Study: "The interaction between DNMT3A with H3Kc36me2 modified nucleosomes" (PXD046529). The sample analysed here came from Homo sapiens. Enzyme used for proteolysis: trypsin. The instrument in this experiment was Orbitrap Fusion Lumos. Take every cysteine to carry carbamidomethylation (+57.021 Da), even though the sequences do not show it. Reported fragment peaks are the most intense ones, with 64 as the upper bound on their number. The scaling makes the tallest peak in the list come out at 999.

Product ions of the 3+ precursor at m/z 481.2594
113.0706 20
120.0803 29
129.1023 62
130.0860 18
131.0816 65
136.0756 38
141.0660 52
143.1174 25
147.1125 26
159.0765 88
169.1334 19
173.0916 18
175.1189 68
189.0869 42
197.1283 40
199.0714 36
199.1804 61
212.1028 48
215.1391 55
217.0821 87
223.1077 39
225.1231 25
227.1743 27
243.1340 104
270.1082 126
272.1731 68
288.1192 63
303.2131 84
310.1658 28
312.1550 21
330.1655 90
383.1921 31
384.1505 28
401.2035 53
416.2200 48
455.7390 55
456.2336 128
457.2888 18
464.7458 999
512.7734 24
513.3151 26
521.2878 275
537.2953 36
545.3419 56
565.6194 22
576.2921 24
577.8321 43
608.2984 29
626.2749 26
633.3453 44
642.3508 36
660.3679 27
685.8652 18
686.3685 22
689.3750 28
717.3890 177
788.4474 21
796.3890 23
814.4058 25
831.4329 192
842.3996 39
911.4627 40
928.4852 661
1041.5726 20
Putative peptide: ASELLPNGDLEKR
P(correct): 0.99
Molecular formula: C61H104N18O22
Explained intensity: 86%
Cleavages seen: 11 of 12
Taxon: Homo sapiens
Neutral mass: 1440.756 Da
Termini: one end was not made by the enzyme
What each peak is:
y(8)++ 464.7458
y(8)+ 928.4852
y(9)++ 521.2878
y(7)+ 831.4329
y(6)+ 717.3890
y(8)-NH3++ 456.2336
b(3)-H2O+ 270.1082
int. EL 243.1340
int. SEL 330.1655
b(2)+ 159.0765
int. SE 217.0821
y(2)+ 303.2131
y(1)+ 175.1189
a(2)+ 131.0816
b(3)+ 288.1192
int. LL-CO 199.1804
y(4)+ 545.3419
y(8)-H2O++ 455.7390
int. EL-CO 215.1391
b(4)+ 401.2035
b(2)-H2O+ 141.0660
y(7)++ 416.2200
int. PN 212.1028
y(11)-H2O++ 633.3453
y(10)++ 577.8321
int. SE-CO 189.0869
y(8)-NH3+ 911.4627
y(11)++ 642.3508
int. SE-H2O 199.0714
b(4)-H2O+ 383.1921
int. PNGD 384.1505
y(5)+ 660.3679
int. LL 227.1743
int. PNGDLE 626.2749
int. EL-H2O 225.1231
y(7)-NH3+ 814.4058
y(9)-NH3++ 512.7734
y(12)++ iso1 686.3685
int. SEL-H2O 312.1550
y(9)+ 1041.5726
y(12)++ 685.8652